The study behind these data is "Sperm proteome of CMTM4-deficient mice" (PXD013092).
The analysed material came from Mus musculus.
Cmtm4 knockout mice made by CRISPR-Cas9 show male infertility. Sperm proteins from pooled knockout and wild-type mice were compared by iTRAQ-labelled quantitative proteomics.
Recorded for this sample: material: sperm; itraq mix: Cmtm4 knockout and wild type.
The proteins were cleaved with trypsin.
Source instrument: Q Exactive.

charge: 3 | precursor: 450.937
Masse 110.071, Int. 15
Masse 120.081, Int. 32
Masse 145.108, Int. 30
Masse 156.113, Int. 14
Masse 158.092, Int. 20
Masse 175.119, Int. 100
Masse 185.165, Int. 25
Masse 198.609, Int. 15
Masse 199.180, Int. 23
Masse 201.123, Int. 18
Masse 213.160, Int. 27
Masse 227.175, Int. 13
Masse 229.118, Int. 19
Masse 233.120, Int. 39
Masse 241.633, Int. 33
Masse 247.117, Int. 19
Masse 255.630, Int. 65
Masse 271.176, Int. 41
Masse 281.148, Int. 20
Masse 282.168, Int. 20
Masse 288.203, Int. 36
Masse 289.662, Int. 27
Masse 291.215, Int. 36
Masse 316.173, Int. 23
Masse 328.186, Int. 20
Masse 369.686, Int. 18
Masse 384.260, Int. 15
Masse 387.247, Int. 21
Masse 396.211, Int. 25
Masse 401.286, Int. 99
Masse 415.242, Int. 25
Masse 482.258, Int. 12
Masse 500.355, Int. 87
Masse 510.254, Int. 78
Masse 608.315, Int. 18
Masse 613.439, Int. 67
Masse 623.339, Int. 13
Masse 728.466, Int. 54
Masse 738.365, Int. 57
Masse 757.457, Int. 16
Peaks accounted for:
| m/z | ion |
|---|---|
| 175.119 | y(1) |
| 288.203 | y(2) |
| 401.286 | y(3) |
| 500.355 | y(4) |
| 613.439 | y(5) |
| 728.466 | y(6) |
| 282.168 | b(1) |
| 396.211 | b(2) |
| 198.609 | b(2) 2+ |
| 510.254 | b(3) |
| 255.630 | b(3) 2+ |
| 623.339 | b(4) |
| 738.365 | b(5) |
| 369.686 | b(5) 2+ |
| 158.092 | y(1)-NH3 |
| 271.176 | y(2)-NH3 |
| 384.260 | y(3)-NH3 |
| 247.117 | b(3)-NH3 2+ |
| 482.258 | a(3) |
| 185.165 | internal LV-CO |
| 199.180 | internal II-CO |
| 201.123 | internal LD-CO |
| 213.160 | internal LV |
| 227.175 | internal II |
| 229.118 | internal LD |
| 328.186 | internal DLV |
| 110.071 | imm. H |
| 145.108 | tag ion |
Leading candidate: [iTRAQ4plex]-HNNLDLVIIR (confidence 99%)
Modified residues: an iTRAQ 4-plex tag on the N-terminus
Chemical formula: C57[13C]3H103N18[15N]O16
Monoisotopic mass: 1349.7901 Da
Matched intensity: 77%
Backbone bonds with an ion: 9 of 9
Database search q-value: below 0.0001
From protein: Isocitrate dehydrogenase [NAD] subunit, mitochondrial (Idh3b, Q91VA7)
Species: Mus musculus
Order not fixed by the main ion series: none